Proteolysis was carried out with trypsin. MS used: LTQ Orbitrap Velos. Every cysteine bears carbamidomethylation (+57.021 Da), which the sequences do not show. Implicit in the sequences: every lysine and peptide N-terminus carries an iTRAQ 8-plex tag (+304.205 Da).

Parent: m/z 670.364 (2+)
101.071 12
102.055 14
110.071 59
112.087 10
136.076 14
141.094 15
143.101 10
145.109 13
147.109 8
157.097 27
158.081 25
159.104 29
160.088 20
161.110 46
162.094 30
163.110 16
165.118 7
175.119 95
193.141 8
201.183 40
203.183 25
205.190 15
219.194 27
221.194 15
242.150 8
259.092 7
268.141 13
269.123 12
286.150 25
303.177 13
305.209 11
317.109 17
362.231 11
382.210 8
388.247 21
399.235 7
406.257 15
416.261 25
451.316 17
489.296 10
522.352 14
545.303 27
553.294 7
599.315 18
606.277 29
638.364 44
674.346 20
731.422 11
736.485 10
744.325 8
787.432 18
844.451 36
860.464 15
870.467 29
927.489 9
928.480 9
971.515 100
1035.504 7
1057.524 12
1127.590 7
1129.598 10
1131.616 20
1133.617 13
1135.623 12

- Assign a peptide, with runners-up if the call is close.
  TM(+15.99)IEELQR, 0.99

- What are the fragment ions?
  * 101.071 = imm. Q
* 102.055 = imm. E
* 112.087 = imm. R-NH3
* 175.119 = y1
* 286.150 = y2-NH3
* 303.177 = y2
* 399.235 = y3-NH3
* 406.257 = b1
* 416.261 = y3
* 489.296 = b2-CH4SO
* 545.303 = y4
* 553.294 = b2
* 638.364 = parent-CH4SO(2+)
* 674.346 = y5
* 731.422 = b4-CH4SO
* 787.432 = y6
* 860.464 = b5-CH4SO
* 870.467 = y7-CH4SO

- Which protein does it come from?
  BZIP transcription factor (ptbZIP11, F8WL66), residues 57 to 64 (not unique: other genes encoding it, 1).

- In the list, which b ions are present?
  b1 and b2.

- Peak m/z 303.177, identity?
  The peak at m/z 303.177 is assigned to y2, which represents the last 2 residues (QR), charge 1+.

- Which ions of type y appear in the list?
  y1, y2, y3, y4, y5 and y6.